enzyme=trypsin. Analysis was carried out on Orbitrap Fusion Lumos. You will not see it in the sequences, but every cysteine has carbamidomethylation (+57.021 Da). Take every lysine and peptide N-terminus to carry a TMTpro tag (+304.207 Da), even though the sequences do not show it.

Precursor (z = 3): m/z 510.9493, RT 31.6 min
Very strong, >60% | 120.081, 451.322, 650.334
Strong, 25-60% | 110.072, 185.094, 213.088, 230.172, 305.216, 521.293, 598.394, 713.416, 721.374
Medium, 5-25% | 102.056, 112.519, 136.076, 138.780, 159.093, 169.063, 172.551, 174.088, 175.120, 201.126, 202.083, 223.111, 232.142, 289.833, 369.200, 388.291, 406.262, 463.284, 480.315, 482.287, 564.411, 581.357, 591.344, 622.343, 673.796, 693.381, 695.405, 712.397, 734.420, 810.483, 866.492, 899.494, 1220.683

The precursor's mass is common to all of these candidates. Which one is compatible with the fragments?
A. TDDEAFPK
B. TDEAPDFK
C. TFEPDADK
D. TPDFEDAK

Answer: B
Match counts for b and y ions: 3 for A, 8 for B, 2 for C and 2 for D.

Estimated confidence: very strong
Labelled peaks:
102.056,E immonium
120.081,F immonium
185.094,internal PD-CO
213.088,internal PD
305.216,whole tag
406.262,b1
451.322,y1
521.293,b2
581.357,y2-NH3
598.394,y2
622.343,a3
650.334,b3
693.381,a4
695.405,y3-H2O
713.416,y3
721.374,b4
810.483,y4